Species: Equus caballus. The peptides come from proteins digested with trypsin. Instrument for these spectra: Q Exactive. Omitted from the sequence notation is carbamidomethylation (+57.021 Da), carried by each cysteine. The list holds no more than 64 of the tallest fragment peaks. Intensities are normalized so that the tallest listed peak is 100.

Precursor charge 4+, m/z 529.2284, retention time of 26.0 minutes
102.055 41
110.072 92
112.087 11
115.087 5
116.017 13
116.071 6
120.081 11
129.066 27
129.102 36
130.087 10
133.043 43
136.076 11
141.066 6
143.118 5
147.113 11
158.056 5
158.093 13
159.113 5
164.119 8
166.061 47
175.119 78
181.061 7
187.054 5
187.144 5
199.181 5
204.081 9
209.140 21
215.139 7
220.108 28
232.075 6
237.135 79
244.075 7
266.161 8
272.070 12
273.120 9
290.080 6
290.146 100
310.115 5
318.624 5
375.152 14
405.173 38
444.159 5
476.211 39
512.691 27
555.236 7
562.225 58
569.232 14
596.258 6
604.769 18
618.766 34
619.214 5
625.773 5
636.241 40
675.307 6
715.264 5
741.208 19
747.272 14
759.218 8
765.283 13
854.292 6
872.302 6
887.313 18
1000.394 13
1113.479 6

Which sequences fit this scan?
  VHKECCHGDLLECADDR, probability 99%

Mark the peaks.
102.055 [E immonium], 110.072 [H immonium], 112.087 [R-NH3 immonium], 133.043 [C(cam) immonium], 158.093 [y1-NH3], 175.119 [y1], 204.081 [int CA-CO], 209.140 [a2], 232.075 [int CA], 237.135 [b2], 266.161 [int HK], 272.070 [int EC-H2O], 273.120 [y2-NH3], 290.080 [int EC], 290.146 [y2], 310.115 [y5-NH3^2], 318.624 [y5^2], 375.152 [b9^3], 405.173 [y3], 476.211 [y4], 555.236 [int HKEC], 562.225 [b9^2], 618.766 [b10^2], 619.214 [y5-NH3], 636.241 [y5], 675.307 [b11^2], 747.272 [y6-H2O], 765.283 [y6]

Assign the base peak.
What appears at m/z 290.146 is y2, namely the last 2 residues (DR), charge 1+.

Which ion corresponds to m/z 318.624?
m/z 318.624 is y5^2: the last 5 residues (CADDR), charge 2+.

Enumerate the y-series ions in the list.
y1, y2, y3, y4, y5 and y6.

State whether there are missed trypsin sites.
The enzyme failed to cut after K3, giving a count of 1.